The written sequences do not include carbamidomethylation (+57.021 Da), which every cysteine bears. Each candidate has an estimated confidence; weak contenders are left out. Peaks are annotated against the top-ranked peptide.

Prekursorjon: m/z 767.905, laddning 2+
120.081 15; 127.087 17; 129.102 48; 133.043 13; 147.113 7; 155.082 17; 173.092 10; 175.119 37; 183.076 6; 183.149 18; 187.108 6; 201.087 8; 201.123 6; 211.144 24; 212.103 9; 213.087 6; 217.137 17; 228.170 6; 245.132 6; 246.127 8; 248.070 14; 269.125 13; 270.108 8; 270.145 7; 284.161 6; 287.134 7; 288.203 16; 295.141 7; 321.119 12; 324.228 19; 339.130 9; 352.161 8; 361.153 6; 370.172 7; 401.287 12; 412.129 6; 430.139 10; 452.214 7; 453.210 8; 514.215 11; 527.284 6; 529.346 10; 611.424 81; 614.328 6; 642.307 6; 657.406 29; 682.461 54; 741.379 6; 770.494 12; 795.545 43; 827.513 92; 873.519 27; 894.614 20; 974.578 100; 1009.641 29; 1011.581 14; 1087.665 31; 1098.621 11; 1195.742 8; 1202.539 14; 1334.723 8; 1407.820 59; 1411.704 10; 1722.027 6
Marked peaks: 175.119: y1; 288.203: y2; 401.287: y3; 529.346: y4; 657.406: y5; 770.494: y6; 827.513: y7; 974.578: y8; 1087.665: y9; 1334.723: y11; 201.087: b2; 183.076: b2-H2O; 270.108: b3-H2O; 430.139: b4-H2O; 173.092: a2; 361.153: SCL internal; 120.081: F immonium; 133.043: C(cam) immonium
Assignment: EASCLFGIQQLIR - confident
Modified residues: only the fixed ones
Chemical formula: C67H111N19O20S
Cleavages seen: 10 of 12
Observed mass: 1533.795 Da

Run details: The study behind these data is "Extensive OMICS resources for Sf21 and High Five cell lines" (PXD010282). The study's record names Spodoptera frugiperda and Trichoplusia ni. The sample: strain: Sf21; material: cells; extract: tryptic peptides, high pH reversed-phase prefractionated; method: MaxQuant Andromeda peak list, HCD FTMS. Proteins were cut into peptides with trypsin. Where isotope peaks gave a fragment's charge, it was converted to its singly charged m/z.